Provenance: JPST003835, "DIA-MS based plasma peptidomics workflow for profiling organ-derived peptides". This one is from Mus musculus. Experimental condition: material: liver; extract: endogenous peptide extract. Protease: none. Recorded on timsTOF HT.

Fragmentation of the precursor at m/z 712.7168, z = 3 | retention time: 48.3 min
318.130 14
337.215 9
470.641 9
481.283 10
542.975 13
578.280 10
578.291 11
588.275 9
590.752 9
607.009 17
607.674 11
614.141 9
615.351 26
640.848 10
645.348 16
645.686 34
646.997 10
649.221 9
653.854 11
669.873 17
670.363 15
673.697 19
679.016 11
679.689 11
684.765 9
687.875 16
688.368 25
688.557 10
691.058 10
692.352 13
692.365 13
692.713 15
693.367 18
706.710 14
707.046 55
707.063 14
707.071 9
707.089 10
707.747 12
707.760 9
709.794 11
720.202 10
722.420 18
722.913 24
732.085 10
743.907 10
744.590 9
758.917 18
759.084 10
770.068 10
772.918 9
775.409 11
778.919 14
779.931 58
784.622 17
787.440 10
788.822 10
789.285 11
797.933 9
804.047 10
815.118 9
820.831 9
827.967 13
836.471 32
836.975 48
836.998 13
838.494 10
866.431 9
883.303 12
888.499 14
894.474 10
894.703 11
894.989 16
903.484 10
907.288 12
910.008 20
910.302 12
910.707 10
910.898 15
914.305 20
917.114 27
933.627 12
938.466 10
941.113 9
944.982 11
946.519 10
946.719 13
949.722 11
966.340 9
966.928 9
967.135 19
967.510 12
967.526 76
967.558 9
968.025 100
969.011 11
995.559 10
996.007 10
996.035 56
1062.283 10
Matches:
#1 TTDFLDTIKSNLDRALGKQ: 90%
PTMs: none; Elemental formula: C92H154N26O32; Calculated monoisotopic mass: 2135.1222 Da; Precursor error: +3.0 ppm; Explained intensity: 36%; Bonds covered: 7 of 18; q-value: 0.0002; Residues whose order the peaks leave open: T7-I8, K9-L12, D13-Q19
Fragment ions: y17²⁺ M+1 at 968.025, y17²⁺ at 967.526, y14²⁺ at 779.931, precursor-NH3³⁺ at 707.046, y15²⁺ M+1 at 836.975, y17³⁺ M+1 at 645.686, y15²⁺ at 836.471, y11²⁺ at 615.351, y16²⁺ at 910.008, y13²⁺ at 722.420, y16³⁺ at 607.009, y17³⁺ at 645.348, precursor-H2O³⁺ at 706.710, b3 at 318.130, y15-NH3²⁺ at 827.967, y7 at 787.440, b16-NH3²⁺ at 894.474, b5 at 578.280